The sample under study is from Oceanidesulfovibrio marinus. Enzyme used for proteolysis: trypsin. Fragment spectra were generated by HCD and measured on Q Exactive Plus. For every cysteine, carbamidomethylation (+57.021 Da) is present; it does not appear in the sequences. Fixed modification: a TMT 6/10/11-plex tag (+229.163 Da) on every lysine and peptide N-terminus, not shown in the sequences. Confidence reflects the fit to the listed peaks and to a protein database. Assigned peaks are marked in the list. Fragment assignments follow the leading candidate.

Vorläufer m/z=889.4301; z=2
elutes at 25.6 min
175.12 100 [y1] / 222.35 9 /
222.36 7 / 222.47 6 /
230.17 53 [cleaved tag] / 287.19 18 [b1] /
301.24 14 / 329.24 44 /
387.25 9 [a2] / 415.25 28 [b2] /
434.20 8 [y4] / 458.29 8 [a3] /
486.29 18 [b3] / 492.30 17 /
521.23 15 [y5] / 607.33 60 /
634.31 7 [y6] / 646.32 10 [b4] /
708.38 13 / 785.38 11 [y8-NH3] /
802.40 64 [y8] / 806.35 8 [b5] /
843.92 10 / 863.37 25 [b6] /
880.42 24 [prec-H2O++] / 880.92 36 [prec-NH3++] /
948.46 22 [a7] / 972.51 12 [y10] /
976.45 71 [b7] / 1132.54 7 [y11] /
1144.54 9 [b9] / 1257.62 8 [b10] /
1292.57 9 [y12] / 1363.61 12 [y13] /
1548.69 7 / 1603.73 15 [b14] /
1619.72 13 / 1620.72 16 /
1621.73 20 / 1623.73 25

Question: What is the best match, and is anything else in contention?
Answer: GQACCGIPALSSGDR (near certain)

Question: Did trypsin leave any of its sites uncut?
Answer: No, none.

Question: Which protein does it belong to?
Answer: Glycolate oxidase iron-sulfur subunit (DQK91_10495, A0A6P1ZFR7), residues 223 to 237.